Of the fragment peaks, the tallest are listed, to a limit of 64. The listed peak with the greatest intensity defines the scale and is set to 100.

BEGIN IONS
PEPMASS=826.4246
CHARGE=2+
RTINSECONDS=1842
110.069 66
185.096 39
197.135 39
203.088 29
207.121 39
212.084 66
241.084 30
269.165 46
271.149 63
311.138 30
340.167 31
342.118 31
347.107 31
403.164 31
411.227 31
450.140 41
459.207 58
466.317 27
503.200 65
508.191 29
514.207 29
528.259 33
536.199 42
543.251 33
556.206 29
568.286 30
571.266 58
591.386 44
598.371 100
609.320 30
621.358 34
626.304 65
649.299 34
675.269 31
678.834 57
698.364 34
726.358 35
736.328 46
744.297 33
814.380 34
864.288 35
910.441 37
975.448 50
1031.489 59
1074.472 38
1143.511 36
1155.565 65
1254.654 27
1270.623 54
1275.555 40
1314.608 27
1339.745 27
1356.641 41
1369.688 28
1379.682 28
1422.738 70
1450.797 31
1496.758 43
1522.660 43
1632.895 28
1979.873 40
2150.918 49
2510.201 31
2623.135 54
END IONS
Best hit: VPVPSFSDSDPAAIIH (prob. 90%)
PTMs: none
Molecular formula: C75H114N18O24
Theoretical neutral mass: 1650.8253 Da
Mass error: +5.6 ppm
Intensity explained: 18%
Source protein: Integral membrane protein 2A (ITM2A, O43736)
Residues: 128-143
Taxon: Homo sapiens
Measured neutral mass: 1650.835 Da
Order not shown by the fragments: V1-P2, P4-D10, P11-A13
Marked peaks: 110.069 -> immonium H, 1031.489 -> b10, 678.834 -> y13++, 1270.623 -> b13, 269.165 -> y2, 1496.758 -> b15, 1356.641 -> y13, 197.135 -> b2, 621.358 -> y6, 609.320 -> b6-H2O

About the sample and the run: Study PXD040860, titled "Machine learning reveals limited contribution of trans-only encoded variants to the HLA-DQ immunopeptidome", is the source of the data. Sampled organism(s): Homo sapiens. Sample details: run type: fraction series; strain: IHW09063; material: HLA-homozygous B lymphoblastoid cells; medium: RPMI with 15% fetal bovine serum and sodium pyruvate; extract: HLA-DQ-bound peptides (SPVL3 antibody affinity eluate); fraction: RP-HPLC fraction 22. Measurement was carried out with no protease digestion. Data were collected on TripleTOF 5600.